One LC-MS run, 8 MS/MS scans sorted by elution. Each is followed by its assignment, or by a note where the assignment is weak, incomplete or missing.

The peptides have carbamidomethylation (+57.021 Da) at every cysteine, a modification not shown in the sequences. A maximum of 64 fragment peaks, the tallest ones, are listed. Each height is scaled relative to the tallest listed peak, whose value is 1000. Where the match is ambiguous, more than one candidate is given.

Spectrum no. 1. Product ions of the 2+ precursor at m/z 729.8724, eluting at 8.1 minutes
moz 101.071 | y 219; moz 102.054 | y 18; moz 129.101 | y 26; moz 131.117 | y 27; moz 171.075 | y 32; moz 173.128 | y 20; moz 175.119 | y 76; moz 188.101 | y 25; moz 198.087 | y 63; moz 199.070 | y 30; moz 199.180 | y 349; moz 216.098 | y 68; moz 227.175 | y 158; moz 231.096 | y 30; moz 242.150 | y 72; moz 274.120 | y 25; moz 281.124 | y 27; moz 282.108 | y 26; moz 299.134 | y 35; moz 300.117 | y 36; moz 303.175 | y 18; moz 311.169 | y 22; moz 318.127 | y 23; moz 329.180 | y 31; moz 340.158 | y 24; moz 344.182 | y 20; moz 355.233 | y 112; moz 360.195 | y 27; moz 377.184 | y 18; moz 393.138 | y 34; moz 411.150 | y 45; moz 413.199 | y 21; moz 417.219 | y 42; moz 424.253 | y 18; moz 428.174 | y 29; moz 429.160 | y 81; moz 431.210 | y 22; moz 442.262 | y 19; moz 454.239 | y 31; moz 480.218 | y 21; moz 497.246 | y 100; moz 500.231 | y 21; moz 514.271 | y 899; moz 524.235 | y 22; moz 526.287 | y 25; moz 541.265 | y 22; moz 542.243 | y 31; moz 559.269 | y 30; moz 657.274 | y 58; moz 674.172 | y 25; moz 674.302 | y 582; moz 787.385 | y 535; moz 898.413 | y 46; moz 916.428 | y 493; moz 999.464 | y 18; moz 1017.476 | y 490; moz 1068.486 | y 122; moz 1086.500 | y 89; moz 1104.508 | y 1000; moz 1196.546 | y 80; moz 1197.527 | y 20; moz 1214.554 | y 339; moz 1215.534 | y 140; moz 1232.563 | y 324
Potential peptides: {"LLQSTELCPGGGAR": "almost certain"}
Calculated mass: 1457.7297 Da
Mass error: +0.4 ppm
Explained intensity: 89%
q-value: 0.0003
Ion assignments:
y(1)	175.119
y(3)	303.175
y(4)	360.195
y(5)	417.219
y(6)	514.271
y(7)	674.302
y(8)	787.385
y(9)	916.428
y(10)	1017.476
y(11)	1104.508
y(12)	1232.563
b(2)	227.175
b(3)	355.233
b(4)	442.262
y(6)-17	497.246
y(7)-17	657.274
y(9)-18	898.413
y(10)-18	999.464
y(10)-18^2+	500.231
y(11)-18	1086.500
y(12)-18	1214.554
y(12)-17	1215.534
b(4)-18	424.253
b(5)-17	526.287
a(2)	199.180
internal QS-28	188.101
internal QS-18	198.087
internal QS	216.098
internal TE	231.096
internal LQ	242.150
internal LC	274.120
internal STE-18	300.117
internal LQS-18	311.169
internal STE	318.127
internal LQS	329.180
internal PGGGA	340.158
internal TEL	344.182
internal STEL	431.210
Q immonium	101.071
E immonium	102.054

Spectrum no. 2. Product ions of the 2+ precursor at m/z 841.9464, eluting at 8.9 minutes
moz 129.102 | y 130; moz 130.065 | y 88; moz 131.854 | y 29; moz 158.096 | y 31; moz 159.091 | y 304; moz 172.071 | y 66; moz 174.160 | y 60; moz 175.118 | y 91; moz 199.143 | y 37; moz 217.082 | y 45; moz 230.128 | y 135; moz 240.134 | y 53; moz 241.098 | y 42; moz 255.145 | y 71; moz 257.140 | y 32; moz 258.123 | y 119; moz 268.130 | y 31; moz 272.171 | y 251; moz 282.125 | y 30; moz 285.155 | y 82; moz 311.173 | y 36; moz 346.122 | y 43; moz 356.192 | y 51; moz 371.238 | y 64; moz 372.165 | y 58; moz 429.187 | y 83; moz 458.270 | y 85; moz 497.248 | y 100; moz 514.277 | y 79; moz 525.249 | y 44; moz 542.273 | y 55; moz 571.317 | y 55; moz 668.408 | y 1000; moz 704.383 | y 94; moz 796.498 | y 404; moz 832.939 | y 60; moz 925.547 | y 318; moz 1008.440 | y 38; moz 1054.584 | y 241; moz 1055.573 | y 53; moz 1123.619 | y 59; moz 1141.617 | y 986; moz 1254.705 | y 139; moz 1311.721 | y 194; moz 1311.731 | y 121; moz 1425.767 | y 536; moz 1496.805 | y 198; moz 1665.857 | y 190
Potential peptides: {"WANGLSEEKPLSVPR": "almost certain"}
Calculated mass: 1681.8788 Da
Mass error: -0.3 ppm
Explained intensity: 83%
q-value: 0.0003
Ion assignments:
y(1)	175.118
y(2)	272.171
y(3)	371.238
y(4)	458.270
y(6)	668.408
y(7)	796.498
y(8)	925.547
y(9)	1054.584
y(10)	1141.617
y(10)^2+	571.317
y(11)	1254.705
y(12)	1311.731
y(13)	1425.767
y(14)	1496.805
b(2)	258.123
b(3)	372.165
b(4)	429.187
b(5)	542.273
y(2)-17	255.145
y(10)-18	1123.619
y(13)-18^2+	704.383
b(5)-17	525.249
a(2)	230.128
a(5)	514.277
p-18^2+	832.939
internal NG	172.071
internal SE	217.082
internal NGL	285.155
internal SEE	346.122
internal ANGL	356.192
W immonium	159.091

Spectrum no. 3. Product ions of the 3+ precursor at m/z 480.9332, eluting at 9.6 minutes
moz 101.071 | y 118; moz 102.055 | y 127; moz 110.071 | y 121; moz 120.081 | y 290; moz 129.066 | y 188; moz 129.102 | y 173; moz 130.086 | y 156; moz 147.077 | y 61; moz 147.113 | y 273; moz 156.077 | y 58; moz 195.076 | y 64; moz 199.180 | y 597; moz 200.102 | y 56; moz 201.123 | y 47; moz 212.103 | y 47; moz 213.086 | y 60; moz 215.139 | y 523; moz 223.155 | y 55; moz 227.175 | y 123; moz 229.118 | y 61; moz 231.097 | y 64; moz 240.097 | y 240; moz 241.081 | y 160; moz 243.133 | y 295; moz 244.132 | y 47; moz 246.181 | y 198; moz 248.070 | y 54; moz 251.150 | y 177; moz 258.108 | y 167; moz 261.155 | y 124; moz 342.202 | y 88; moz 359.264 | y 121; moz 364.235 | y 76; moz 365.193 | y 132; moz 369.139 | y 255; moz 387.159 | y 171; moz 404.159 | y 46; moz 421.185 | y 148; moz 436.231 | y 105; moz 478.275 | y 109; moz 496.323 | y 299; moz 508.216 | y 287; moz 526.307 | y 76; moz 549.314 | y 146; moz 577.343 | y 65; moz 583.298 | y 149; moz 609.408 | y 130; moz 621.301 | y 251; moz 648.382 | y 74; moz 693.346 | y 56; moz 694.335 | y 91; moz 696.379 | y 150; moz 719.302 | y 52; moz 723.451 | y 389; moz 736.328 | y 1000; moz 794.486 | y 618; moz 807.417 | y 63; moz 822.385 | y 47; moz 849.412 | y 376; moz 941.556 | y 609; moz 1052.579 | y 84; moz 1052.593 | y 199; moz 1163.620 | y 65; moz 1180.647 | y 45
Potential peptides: {"IEEQFANLHIVK": "almost certain"}
Calculated mass: 1439.7773 Da
Mass error: +0.4 ppm
Explained intensity: 45%
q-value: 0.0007
Ion assignments:
y(1)	147.113
y(2)	246.181
y(3)	359.264
y(4)	496.323
y(5)	609.408
y(6)	723.451
y(7)	794.486
y(8)	941.556
b(2)	243.133
y(1)-18	129.102
y(1)-17	130.086
y(9)-17	1052.593
y(10)-18	1180.647
a(2)	215.139
internal LHI	364.235
internal NLH	365.193
internal ANLH	436.231
internal NLHI	478.275
Q immonium	101.071
E immonium	102.055
H immonium	110.071
F immonium	120.081
Apparently also in the isolation window: ILDLSCNK [z=2] - b(2) 227.175, y(2) 261.155, b(3) 342.202, y(3) 421.185, y(4) 508.216, y(5) 621.301, y(6) 736.328, y(7) 849.412

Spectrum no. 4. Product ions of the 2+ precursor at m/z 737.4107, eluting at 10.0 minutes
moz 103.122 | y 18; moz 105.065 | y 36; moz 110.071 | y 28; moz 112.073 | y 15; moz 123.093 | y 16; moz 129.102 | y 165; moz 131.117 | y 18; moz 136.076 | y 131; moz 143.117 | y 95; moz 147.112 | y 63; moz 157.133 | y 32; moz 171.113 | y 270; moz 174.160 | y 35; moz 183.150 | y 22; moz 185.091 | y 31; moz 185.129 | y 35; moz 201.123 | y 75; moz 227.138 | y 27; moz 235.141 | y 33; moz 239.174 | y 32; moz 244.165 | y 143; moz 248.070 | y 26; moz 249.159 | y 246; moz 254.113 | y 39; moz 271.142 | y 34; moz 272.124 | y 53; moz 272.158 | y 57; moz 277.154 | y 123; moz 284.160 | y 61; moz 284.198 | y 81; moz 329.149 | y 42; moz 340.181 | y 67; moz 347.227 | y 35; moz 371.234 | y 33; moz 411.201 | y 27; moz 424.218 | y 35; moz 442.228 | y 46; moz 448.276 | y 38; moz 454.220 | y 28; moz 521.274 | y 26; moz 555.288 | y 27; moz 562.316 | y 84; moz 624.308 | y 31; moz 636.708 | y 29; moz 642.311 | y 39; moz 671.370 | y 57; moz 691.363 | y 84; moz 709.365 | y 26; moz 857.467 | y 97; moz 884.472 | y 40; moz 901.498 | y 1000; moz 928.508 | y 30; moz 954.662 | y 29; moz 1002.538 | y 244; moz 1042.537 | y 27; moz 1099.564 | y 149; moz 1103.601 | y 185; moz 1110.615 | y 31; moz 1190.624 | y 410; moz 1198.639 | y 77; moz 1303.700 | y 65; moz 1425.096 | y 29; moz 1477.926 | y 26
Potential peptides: {"VAISTTPLENTSIK": "almost certain"}
Calculated mass: 1472.8086 Da
Mass error: -1.2 ppm
Explained intensity: 60%
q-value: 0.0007
Ion assignments:
y(1)	147.112
y(3)	347.227
y(4)	448.276
y(5)	562.316
y(6)	691.363
y(8)	901.498
y(9)	1002.538
y(10)	1103.601
y(11)	1190.624
y(12)	1303.700
b(2)	171.113
b(3)	284.198
b(4)	371.234
y(1)-18	129.102
y(8)-17	884.472
a(2)	143.117
internal AI-28	157.133
internal AI	185.129
internal IS	201.123
internal AIS	272.158
internal PLENTS	642.311

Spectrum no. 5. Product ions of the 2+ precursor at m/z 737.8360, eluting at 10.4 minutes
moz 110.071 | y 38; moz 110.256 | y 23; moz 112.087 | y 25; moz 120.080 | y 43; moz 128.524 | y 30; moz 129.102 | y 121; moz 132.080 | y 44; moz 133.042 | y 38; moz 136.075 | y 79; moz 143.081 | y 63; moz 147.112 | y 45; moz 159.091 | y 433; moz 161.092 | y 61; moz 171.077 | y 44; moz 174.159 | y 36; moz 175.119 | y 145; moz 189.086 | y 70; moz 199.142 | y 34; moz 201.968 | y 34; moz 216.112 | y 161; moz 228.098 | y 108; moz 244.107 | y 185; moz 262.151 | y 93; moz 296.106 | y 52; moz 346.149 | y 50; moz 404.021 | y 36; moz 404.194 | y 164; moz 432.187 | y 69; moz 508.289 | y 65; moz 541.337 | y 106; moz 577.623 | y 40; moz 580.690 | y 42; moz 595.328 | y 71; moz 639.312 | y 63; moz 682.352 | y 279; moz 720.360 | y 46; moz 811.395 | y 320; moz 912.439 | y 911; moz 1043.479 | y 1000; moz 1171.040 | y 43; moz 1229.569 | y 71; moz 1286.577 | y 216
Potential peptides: {"STGWMTESSYGLR": "almost certain"}
Calculated mass: 1473.6558 Da
Mass error: +1.1 ppm
Explained intensity: 80%
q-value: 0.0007
Ion assignments:
y(1)	175.119
y(4)	508.289
y(5)	595.328
y(6)	682.352
y(7)	811.395
y(8)	912.439
y(9)	1043.479
y(10)	1229.569
y(11)	1286.577
b(2)	189.086
b(4)	432.187
b(2)-18	171.077
b(3)-18	228.098
a(2)	161.092
a(4)	404.194
internal GW-28	216.112
internal GW	244.107
R-17 immonium	112.087
Y immonium	136.075
W immonium	159.091

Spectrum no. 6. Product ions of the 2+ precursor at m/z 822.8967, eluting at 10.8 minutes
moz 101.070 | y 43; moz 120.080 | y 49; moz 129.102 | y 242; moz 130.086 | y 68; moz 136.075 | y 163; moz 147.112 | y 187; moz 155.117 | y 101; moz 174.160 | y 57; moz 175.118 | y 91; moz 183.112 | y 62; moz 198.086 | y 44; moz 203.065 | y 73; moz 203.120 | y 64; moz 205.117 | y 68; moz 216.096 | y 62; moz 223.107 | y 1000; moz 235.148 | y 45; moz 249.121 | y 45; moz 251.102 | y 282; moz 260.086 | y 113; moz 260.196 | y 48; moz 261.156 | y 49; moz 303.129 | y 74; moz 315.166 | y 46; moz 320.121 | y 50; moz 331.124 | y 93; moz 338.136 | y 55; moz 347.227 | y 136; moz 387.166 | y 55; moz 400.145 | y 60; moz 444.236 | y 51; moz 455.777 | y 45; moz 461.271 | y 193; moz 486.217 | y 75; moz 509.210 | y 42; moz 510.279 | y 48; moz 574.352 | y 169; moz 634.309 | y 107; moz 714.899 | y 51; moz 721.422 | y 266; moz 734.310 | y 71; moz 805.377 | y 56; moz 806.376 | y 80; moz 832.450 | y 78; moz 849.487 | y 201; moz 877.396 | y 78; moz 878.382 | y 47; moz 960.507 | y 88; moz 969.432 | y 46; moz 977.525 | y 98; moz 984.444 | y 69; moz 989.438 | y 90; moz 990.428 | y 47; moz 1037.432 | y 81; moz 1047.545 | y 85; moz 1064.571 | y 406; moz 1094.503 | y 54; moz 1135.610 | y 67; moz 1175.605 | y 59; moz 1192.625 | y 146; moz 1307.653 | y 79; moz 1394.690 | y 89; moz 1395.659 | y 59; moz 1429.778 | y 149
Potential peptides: {"SYSDGASQQFLNSIK": "almost certain"}
Calculated mass: 1643.7791 Da
Mass error: -0.2 ppm
Explained intensity: 69%
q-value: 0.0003
Ion assignments:
y(1)	147.112
y(2)	260.196
y(3)	347.227
y(4)	461.271
y(5)	574.352
y(6)	721.422
y(7)	849.487
y(8)	977.525
y(9)	1064.571
y(10)	1135.610
y(11)	1192.625
y(12)	1307.653
y(13)	1394.690
b(2)	251.102
b(3)	338.136
y(1)-18	129.102
y(1)-17	130.086
y(7)-17	832.450
y(8)-17	960.507
y(9)-17	1047.545
y(11)-17	1175.605
b(3)-18	320.121
a(2)	223.107
internal SQ-18	198.086
internal SD	203.065
internal SQ	216.096
internal SDG	260.086
internal LNS	315.166
internal SDGA	331.124
Q immonium	101.070
F immonium	120.080
Y immonium	136.075

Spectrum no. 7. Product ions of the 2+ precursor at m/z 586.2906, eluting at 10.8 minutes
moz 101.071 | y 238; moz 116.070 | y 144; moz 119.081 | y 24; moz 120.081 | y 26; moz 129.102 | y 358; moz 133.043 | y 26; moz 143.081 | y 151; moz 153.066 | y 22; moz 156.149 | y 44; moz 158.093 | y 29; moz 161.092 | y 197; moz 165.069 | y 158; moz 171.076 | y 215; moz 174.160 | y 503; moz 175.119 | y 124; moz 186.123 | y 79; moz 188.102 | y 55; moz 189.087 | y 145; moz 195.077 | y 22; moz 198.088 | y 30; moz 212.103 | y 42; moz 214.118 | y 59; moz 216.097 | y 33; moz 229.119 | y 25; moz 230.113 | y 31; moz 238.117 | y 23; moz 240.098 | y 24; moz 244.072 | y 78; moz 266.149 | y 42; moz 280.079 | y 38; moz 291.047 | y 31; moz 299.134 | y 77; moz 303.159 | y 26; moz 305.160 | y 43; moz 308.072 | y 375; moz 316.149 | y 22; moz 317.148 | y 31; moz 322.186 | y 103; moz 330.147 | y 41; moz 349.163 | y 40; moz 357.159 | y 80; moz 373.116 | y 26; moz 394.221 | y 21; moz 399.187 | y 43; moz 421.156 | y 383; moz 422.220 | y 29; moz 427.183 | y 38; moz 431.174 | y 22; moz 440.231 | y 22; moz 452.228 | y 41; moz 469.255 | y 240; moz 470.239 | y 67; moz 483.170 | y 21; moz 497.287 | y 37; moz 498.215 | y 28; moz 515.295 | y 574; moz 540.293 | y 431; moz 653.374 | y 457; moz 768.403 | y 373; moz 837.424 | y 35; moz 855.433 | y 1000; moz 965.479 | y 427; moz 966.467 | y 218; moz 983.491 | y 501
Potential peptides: {"STQSDLAFFR": "almost certain"}
Calculated mass: 1170.5669 Da
Mass error: -0.2 ppm
Explained intensity: 58%
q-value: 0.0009
Ion assignments:
y(1)	175.119
y(2)	322.186
y(3)	469.255
y(4)	540.293
y(5)	653.374
y(6)	768.403
y(7)	855.433
y(8)	983.491
b(2)	189.087
b(3)	317.148
y(1)-17	158.093
y(2)-17	305.160
y(3)-17	452.228
y(7)-18	837.424
y(8)-18	965.479
y(8)-17	966.467
b(2)-18	171.076
b(3)-18	299.134
a(2)	161.092
internal QS-28	188.102
internal QS-18	198.088
internal TQ-18	212.103
internal QS	216.097
internal DL	229.119
internal TQ	230.113
internal SDL	316.149
Q immonium	101.071
F immonium	120.081

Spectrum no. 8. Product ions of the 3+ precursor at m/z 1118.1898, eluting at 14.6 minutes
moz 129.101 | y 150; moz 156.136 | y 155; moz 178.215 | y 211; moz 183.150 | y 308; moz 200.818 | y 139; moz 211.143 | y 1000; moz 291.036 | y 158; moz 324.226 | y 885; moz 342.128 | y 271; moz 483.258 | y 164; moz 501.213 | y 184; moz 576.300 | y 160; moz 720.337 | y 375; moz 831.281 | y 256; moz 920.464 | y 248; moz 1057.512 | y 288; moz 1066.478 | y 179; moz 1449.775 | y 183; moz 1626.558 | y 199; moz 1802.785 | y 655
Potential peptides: {"IPIIPEDVDCDLGLPSDCQGTHSLGSWGGTR": "about even"}
Ion assignments:
y(7)	720.337
y(9)	920.464
y(10)	1057.512
y(17)	1802.785
b(2)	211.143
b(3)	324.226
a(2)	183.150
internal PED	342.128

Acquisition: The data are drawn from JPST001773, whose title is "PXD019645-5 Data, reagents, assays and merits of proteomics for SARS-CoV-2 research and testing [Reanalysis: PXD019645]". Deep-scale proteomes of cell line models used in SARS-CoV-2 research (Calu-3, Caco-2, ACE2-transfected A549, Vero E6) and proteome changes upon viral infection of Vero E6 cells, reanalysed here. Enzyme used for proteolysis: trypsin. The instrument was Orbitrap Fusion Lumos.